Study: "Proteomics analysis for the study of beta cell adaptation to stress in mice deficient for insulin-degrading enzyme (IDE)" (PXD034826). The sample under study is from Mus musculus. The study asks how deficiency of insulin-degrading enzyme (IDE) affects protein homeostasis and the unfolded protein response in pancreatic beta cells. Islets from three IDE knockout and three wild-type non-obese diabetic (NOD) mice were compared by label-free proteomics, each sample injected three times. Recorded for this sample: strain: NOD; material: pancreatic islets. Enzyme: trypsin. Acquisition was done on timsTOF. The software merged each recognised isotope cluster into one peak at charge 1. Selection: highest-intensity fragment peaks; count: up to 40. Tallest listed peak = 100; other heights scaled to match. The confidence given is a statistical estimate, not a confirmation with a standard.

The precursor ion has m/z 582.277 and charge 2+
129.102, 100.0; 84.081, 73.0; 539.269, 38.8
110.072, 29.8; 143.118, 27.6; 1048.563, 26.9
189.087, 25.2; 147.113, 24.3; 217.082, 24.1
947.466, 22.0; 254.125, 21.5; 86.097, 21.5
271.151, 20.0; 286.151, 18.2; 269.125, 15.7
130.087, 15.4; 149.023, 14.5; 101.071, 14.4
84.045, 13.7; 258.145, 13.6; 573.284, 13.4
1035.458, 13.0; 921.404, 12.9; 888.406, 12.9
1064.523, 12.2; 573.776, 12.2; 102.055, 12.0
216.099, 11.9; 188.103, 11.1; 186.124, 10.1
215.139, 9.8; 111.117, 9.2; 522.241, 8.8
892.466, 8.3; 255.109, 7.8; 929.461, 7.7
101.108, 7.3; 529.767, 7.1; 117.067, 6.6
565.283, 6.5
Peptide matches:
  KGIC(cam)EYHEK [very high, 98%]
Modifications: carbamidomethylation on C4; Elemental formula: C50H78N14O16S; Intensity explained: 49%; Bonds covered: 4 of 8; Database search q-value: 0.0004; Source protein: Protein SGT1 homolog (Sugt1, Q9CX34); Organism: Mus musculus; Neutral mass: 1162.539 Da; Order taken from the database: I3-H7
Peak annotations:
m/z 84.045: immonium E-H2O
m/z 84.081: immonium K-NH3
m/z 86.097: immonium L/I
m/z 101.108: a1
m/z 102.055: immonium E
m/z 110.072: immonium H
m/z 129.102: y1-H2O
m/z 130.087: y1-NH3
m/z 147.113: y1
m/z 186.124: b2
m/z 258.145: y2-H2O
m/z 573.284: p-H2O²⁺
m/z 573.776: p-NH3²⁺
m/z 888.406: b7
m/z 1035.458: y8